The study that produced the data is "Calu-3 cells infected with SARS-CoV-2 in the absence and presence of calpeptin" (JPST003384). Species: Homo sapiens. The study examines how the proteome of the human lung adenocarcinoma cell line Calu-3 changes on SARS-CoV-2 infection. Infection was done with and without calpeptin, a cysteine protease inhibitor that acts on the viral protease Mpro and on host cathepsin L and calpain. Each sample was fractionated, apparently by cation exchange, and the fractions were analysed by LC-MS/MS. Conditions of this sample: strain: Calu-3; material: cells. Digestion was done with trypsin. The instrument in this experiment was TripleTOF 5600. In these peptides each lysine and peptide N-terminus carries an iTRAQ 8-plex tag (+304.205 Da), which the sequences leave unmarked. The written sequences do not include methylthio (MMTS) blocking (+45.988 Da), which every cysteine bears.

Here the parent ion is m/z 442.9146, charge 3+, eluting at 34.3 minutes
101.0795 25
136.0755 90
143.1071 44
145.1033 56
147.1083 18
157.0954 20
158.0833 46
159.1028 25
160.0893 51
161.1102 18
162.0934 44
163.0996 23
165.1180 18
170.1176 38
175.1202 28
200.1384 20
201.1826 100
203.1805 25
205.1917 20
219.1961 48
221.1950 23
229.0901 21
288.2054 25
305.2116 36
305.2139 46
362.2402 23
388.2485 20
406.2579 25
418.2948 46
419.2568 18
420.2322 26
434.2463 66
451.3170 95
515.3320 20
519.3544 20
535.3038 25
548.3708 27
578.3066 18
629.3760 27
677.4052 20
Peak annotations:
136.0755	imm(Y)
175.1202	y1
288.2054	y2
305.2139	cleaved tag
406.2579	a1
515.3320	y4
535.3038	b2
629.3760	y5
Sequence: ETYNNIIR (95%)
Chemical formula: C51[13C]7H95N16[15N]O18
Bond coverage: 5 of 7
Protein: Mucin-5AC (MUC5AC, P98088)
Species: Homo sapiens